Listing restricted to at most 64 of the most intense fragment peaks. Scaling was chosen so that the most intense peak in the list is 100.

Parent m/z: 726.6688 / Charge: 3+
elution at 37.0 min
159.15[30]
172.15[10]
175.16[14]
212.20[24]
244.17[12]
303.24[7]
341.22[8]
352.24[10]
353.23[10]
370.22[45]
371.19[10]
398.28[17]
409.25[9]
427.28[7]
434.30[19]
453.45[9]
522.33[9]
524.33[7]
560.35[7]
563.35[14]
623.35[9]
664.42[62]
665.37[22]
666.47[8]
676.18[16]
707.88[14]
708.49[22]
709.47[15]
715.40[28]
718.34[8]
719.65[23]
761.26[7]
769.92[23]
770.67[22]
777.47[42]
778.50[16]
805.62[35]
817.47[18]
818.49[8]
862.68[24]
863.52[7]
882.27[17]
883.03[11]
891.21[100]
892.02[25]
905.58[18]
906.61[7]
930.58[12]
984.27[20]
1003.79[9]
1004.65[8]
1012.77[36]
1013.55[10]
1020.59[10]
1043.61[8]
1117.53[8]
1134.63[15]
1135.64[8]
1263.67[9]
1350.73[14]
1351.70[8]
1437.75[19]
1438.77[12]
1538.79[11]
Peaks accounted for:
y1: 175.16
y2: 303.24
y3: 434.30
y4: 563.35
y5: 664.42
y6: 777.47
y7: 905.58
y7²⁺: 453.45
y8: 1020.59
y9: 1134.63
y10: 1263.67
y11: 1350.73
y11²⁺: 676.18
y12: 1437.75
y12²⁺: 719.65
y13: 1538.79
y13²⁺: 769.92
y14²⁺: 805.62
y15²⁺: 862.68
y16²⁺: 891.21
y17²⁺: 984.27
y18²⁺: 1012.77
y19³⁺: 707.88
b3: 212.20
b4: 398.28
y9-NH3: 1117.53
a4: 370.22
a5: 427.28
b7-NH3 or y10-H2O²⁺: 623.35
imm. W: 159.15
y5 isotope: 665.37
y6 isotope: 778.50
y7 isotope: 906.61
y9 isotope: 1135.64
y11 isotope: 1351.70
y12 isotope: 1438.77
Rank 1: GPGWGNATSSENDKITEMQR (confidence 0.99)
PTMs: none
Formula: C89H140N28O34S
Monoisotopic mass: 2176.9807 Da
Precursor error: +1.8 ppm
Intensity explained: 70%
Backbone bonds with an ion: 19 of 19
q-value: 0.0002
Species: Trypanosoma brucei
Neutral mass: 2176.985 Da
Order not fixed by the main ion series: none

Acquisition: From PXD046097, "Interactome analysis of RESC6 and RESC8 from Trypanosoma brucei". The biological material was derived from Trypanosoma brucei. Experimental condition: strain: procyclic form 29-13; material: mitochondrial extract; extract: streptavidin pulldown of biotinylated proteins; genotype: RESC6-TurboID, RESC14 RNAi. Proteins were subjected to digestion with trypsin. These are HCD spectra acquired on Orbitrap Fusion Lumos. Low-resolution MS/MS; allow 0.5 m/z on fragment masses.